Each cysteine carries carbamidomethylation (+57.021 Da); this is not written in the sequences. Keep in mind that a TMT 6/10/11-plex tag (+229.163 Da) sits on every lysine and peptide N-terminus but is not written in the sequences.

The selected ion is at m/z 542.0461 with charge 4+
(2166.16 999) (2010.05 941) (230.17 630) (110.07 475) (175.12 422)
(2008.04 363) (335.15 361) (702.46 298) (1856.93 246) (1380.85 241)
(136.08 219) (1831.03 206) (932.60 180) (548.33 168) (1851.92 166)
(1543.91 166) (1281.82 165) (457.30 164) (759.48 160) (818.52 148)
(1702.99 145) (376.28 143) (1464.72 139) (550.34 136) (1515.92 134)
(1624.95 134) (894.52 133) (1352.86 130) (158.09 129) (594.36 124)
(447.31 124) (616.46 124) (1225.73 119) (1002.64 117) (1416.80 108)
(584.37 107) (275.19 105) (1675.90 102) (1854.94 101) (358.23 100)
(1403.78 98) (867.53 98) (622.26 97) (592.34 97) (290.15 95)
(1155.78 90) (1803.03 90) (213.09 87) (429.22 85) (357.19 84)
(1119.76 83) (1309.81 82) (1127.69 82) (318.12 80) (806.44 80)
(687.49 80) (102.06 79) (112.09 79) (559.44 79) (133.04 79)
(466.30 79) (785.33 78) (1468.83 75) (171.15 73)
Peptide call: KDSKYAYTGECR
ID confidence: 0.99
Modified residues: only the fixed ones
Formula: C86[13C]12H156N21[15N]3O28S
Precursor error: -0.1 ppm
Cleavages seen: 6 of 11
Taxon: Homo sapiens
Measured neutral mass: 2164.155 Da
Annotated peaks: {"102.06": "immonium E", "112.09": "immonium R-NH3", "133.04": "immonium C(cam)", "136.08": "immonium Y", "158.09": "y1-NH3+", "175.12": "y1+", "230.17": "whole tag", "318.12": "y2-NH3+", "335.15": "y2+", "559.44": "a1+", "622.26": "y5+", "702.46": "b2+", "785.33": "y6+", "1281.82": "a5+", "1309.81": "b5+", "1352.86": "a6+", "1380.85": "b6+", "1515.92": "a7+", "1543.91": "b7+", "1803.03": "a10+", "1831.03": "b10+"}

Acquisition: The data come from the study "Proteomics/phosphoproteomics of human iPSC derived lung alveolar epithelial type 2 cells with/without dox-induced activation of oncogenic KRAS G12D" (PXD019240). The sample was taken from Homo sapiens. Proteins were proteolysed with trypsin. The data come from Q Exactive HF-X. Where isotope peaks gave a fragment's charge, it was converted to its singly charged m/z.